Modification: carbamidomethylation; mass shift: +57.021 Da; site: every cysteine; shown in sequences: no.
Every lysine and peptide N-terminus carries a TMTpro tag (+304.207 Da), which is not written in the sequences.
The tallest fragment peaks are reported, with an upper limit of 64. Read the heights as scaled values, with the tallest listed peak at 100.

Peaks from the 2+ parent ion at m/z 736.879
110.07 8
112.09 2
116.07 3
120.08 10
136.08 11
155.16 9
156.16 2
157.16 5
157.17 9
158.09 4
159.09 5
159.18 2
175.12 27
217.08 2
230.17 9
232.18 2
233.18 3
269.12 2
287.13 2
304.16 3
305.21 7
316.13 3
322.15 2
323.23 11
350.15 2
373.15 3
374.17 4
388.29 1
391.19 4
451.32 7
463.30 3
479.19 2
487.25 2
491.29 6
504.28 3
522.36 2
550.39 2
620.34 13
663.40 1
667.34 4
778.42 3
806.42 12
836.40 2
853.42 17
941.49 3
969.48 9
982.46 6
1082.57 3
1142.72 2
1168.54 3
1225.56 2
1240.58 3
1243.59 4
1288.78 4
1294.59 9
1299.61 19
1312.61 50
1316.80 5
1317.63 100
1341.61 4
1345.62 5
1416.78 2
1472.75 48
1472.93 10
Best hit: WEWYLSER - 0.99
Modifications: only the fixed ones; Chemical formula: C64[13C]7H98N14[15N]2O18; Theoretical neutral mass: 1471.7421 Da; Share of listed intensity explained: 39%; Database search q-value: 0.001; Source protein: Protein ADP-ribosylarginine hydrolase-like (LOC103050993, A0A9F2QAA2); Organism: Python bivittatus; Measured neutral mass: 1471.743 Da; Order not fixed by the main ion series: none
Fragment annotation:
m/z 112.09: immonium R-NH3
m/z 136.08: immonium Y
m/z 158.09: y1-NH3
m/z 159.09: immonium W
m/z 175.12: y1
m/z 287.13: y2-NH3
m/z 304.16: y2
m/z 305.21: whole tag
m/z 374.17: y3-NH3
m/z 391.19: y3
m/z 463.30: a1
m/z 479.19: EWY internal
m/z 487.25: y4-NH3
m/z 491.29: b1
m/z 504.28: y4
m/z 620.34: b2
m/z 667.34: y5
m/z 778.42: a3
m/z 806.42: b3
m/z 836.40: y6-NH3
m/z 853.42: y6
m/z 941.49: a4
m/z 969.48: b4
m/z 982.46: y7
m/z 1082.57: b5
m/z 1472.75: parent

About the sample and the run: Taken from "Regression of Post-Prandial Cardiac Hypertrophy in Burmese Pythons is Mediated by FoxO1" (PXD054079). Species of origin: Python bivittatus. Recorded for this sample: material: heart ventricle tissue; mixed: pooled feeding timepoints (TMT multiplex). Peptides were generated by digestion with trypsin. Instrument | Q Exactive HF-X. The software merged each recognised isotope cluster into one peak at charge 1.